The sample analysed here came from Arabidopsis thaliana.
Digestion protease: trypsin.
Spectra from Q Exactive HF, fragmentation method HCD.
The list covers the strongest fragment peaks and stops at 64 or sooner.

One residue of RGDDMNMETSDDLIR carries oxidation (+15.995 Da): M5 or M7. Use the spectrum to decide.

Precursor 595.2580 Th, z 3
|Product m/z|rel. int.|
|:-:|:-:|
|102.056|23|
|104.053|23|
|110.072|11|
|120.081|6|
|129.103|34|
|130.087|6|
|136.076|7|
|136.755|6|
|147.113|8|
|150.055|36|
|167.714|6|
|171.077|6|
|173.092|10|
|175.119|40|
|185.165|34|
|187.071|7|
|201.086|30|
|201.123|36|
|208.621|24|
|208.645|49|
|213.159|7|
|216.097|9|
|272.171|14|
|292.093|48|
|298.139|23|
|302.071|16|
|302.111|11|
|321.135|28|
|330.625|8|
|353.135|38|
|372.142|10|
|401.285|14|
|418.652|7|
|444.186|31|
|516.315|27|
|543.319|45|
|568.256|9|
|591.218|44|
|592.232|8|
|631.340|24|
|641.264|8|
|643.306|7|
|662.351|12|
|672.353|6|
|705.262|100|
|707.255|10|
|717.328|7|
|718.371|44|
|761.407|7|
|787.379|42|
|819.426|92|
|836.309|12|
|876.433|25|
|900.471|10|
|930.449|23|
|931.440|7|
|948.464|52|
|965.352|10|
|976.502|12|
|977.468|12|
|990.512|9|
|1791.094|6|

On the basis of b6^2 at 353.135, b5 at 591.218 and b6 at 705.262, the site that fits is M5, not M7. The modification is located at M5, i.e. RGDDM(ox)NMETSDDLIR.

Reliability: 0.99
Fragment matches: 102.056 E immonium | 104.053 M immonium | 175.119 y1 | 353.135 b6^2 | 401.285 y3 | 418.652 b7^2 | 444.186 b4 | 516.315 y4 | 591.218 b5 | 631.340 y5 | 641.264 b6-CH4SO | 705.262 b6 | 718.371 y6 | 819.426 y7 | 836.309 b7 | 930.449 y8-H2O | 931.440 y8-NH3 | 948.464 y8 | 965.352 b8